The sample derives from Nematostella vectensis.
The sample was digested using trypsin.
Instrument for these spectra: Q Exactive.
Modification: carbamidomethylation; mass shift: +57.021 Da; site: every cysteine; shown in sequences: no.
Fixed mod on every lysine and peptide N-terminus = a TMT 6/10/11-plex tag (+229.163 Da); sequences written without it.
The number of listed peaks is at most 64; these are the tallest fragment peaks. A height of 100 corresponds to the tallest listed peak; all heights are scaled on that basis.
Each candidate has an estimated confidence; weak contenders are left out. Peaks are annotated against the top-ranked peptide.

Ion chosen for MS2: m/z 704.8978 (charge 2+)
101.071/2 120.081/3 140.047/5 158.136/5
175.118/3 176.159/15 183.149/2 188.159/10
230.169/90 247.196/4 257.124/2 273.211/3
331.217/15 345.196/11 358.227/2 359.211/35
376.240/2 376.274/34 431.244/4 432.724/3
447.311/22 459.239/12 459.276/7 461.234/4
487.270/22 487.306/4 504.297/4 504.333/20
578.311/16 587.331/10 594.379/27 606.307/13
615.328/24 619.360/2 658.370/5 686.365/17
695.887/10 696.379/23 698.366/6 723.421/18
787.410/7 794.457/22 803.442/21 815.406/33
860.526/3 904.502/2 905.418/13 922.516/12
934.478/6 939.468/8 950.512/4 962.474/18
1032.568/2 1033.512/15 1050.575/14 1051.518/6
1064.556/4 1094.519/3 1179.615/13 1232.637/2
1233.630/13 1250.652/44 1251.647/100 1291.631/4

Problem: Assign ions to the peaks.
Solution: 230.169 = intact tag, 359.211 = b1, 376.274 = y1, 815.406 = b5, 594.379 = y3, 615.328 = b3, 696.379 = parent-NH3^2, 794.457 = y5, 487.270 = b2, 447.311 = y2, 962.474 = b6, 723.421 = y4, 686.365 = b4, 331.217 = a1, 1033.512 = b7, 1050.575 = y7, 922.516 = y6, 695.887 = parent-H2O^2, 587.331 = a3, 459.276 = a2, 787.410 = a5, 934.478 = a6, 658.370 = a4, 120.081 = immonium F, 904.502 = y6-H2O, 1032.568 = y7-H2O, 101.071 = immonium Q, 257.124 = int(QQ)

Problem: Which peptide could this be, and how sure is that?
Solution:
* EQQAEFAK [almost certain, 99%]